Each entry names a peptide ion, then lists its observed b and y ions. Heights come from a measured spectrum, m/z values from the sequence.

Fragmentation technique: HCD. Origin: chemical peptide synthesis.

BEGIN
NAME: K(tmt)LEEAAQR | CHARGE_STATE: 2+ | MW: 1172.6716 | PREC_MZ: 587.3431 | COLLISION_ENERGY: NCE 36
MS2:
175.119; 100 <y1> | 303.178; 8 <y2> | 365.221; 17 <b4(2+)> | 374.215; 7 <y3> | 400.739; 13 <b5(2+)>
436.258; 7 <b6(2+)> | 445.252; 58 <y4> | 471.349; 26 <b2> | 574.294; 28 <y5> | 600.392; 48 <b3>
703.337; 14 <y6> | 729.434; 70 <b4> | 800.472; 53 <b5> | 816.421; 5 <y7> | 871.509; 51 <b6>
999.567; 49 <b7>
END

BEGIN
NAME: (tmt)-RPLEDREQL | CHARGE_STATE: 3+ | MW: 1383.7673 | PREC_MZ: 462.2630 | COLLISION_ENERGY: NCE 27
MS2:
132.102; 26 <y1> | 193.639; 29 <b1(2+)> | 260.160; 5 <y2> | 298.708; 7 <b3(2+)> | 363.229; 38 <b4(2+)>
386.271; 14 <b1> | 420.742; 100 <b5(2+)> | 498.793; 12 <b6(2+)> | 500.259; 17 <y8(2+)> | 545.304; 38 <y4>
563.314; 40 <b7(2+)> | 660.331; 26 <y5> | 789.374; 12 <y6> | 999.511; 7 <y8>
END

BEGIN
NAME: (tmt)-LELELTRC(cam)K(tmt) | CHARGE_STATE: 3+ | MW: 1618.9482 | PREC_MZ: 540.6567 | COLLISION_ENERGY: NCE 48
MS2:
343.254; 33 <b1> | 346.707; 2 <y3(2+)> | 376.276; 31 <y1> | 397.231; 3 <y4(2+)> | 453.773; 10 <y5(2+)>
472.297; 100 <b2> | 536.306; 43 <y2> | 542.832; 2 <b7(2+)> | 574.837; 8 <y7(2+)> | 585.381; 45 <b3>
639.358; 5 <y8(2+)> | 692.407; 1 <y3> | 714.424; 54 <b4> | 793.455; 1 <y4> | 827.508; 9 <b5>
906.539; 2 <y5> | 928.555; 3 <b6> | 1035.582; 2 <y6> | 1148.666; 1 <y7> | 1277.708; 1 <y8>
END

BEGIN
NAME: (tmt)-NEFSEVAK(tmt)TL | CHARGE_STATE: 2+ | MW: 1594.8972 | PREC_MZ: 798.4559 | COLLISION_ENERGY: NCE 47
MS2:
344.213; 87 <b1> | 473.256; 100 <b2> | 590.407; 23 <y3> | 620.324; 51 <b3> | 661.445; 22 <y4>
682.385; 3 <b8(2+)> | 707.356; 47 <b4> | 760.513; 7 <y5> | 836.399; 85 <b5> | 935.467; 26 <b6>
976.588; 5 <y7> | 1006.504; 12 <b7>
END